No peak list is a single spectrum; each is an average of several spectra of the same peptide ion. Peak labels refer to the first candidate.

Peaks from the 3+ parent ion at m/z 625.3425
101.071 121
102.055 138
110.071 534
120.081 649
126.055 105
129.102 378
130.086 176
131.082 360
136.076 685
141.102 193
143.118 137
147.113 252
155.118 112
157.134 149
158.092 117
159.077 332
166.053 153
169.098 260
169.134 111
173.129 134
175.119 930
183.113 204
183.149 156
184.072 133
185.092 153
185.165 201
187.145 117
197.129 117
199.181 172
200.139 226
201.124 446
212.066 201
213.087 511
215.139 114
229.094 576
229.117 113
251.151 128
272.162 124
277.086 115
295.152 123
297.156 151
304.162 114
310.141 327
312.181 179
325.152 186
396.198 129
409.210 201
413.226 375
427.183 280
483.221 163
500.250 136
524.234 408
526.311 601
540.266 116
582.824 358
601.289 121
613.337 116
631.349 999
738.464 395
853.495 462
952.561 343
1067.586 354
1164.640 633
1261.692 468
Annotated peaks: 175.119 is y1; 312.181 is y2; 413.226 is y3; 526.311 is y4; 738.464 is y6; 853.495 is y7; 952.561 is y8; 1067.586 is y9; 1164.640 is y10; 582.824 is y10^2; 1261.692 is y11; 631.349 is y11^2; 159.077 is b2; 272.162 is b3; 500.250 is b5; 613.337 is b6; 158.092 is y1-17; 295.152 is y2-17; 396.198 is y3-17; 483.221 is b5-17; 131.082 is a2; 185.092 is internal PD-28; 187.145 is internal IT-28; 197.129 is internal IT-18; 201.124 is internal DL-28; 213.087 is internal PD; 215.139 is internal IT; 229.094 is internal NN; 229.117 is internal DL; 310.141 is internal PPD; 409.210 is internal PPDV; 427.183 is internal PDVD; 524.234 is internal PPDVD; 540.266 is internal PDVDL; 110.071 is imm(H)
Proposed sequence: SAINNLPPDVDLVITHR
Estimated confidence: confident
Elemental formula: C82H136N24O26; Bond coverage: 13 of 16; Taxon: Escherichia coli

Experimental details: Biological source: Escherichia coli. Fragment ions were generated by HCD.